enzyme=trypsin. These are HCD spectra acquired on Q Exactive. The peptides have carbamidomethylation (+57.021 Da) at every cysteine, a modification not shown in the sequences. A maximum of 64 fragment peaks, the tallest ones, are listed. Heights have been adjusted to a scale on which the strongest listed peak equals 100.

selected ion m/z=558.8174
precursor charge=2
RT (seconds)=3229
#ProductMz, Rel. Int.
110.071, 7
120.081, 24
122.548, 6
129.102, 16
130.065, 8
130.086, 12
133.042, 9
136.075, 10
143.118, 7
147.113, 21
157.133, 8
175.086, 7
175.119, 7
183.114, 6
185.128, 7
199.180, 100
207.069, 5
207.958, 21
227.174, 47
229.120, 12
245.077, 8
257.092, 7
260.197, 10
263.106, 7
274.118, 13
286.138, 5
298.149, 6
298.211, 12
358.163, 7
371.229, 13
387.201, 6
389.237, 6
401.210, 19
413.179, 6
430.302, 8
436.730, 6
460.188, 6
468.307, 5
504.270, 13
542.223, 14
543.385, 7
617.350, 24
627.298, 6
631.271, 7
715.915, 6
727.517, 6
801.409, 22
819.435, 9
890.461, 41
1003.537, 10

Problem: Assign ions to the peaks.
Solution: 129.102 (y1-H2O); 130.086 (y1-NH3); 147.113 (y1); 157.133 (int(LA-CO)); 185.128 (int(LA)); 199.180 (a2); 227.174 (b2); 245.077 (int(DE)); 260.197 (y2); 274.118 (int(AW[+15.9949])); 298.211 (b3); 358.163 (int(LDE)); 371.229 (y3-H2O); 387.201 (int(LAW[+15.9949])); 389.237 (y3); 401.210 (y6-H2O++); 436.730 (y7-H2O++); 504.270 (y4); 617.350 (y5); 801.409 (y6-H2O); 819.435 (y6); 890.461 (y7); 1003.537 (y8)

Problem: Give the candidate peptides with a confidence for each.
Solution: LLAW[+15.9949]LDELK
ID confidence: 0.90

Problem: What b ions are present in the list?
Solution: b2 and b3.

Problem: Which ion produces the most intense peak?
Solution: m/z: 199.180 | Ion: a2 | Description: the first 2 residues (LL), charge 1+, minus CO